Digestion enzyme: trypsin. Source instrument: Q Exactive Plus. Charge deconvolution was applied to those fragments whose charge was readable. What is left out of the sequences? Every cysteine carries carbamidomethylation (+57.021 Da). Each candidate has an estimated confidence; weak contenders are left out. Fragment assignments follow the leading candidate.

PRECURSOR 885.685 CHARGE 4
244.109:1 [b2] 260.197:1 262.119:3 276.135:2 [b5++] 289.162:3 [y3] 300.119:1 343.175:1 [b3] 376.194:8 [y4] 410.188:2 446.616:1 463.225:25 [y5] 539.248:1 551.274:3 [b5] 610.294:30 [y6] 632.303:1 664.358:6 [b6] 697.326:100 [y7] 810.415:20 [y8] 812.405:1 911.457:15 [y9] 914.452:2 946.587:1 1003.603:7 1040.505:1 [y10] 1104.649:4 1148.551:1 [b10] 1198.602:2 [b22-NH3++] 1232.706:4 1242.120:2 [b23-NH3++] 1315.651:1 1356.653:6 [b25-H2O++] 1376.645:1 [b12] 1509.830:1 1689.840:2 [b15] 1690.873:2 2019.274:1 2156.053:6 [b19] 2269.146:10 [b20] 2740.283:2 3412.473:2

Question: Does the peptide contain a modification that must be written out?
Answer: No, none.

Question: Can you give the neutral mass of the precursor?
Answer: 3538.711 Da, where the mass equals 4 times (m/z − 1.00728).

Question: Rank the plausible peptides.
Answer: WGVAHIFSSYNNTLVHITDLSGSETISFSSGGR
Confidence: confident
Other contenders: n/a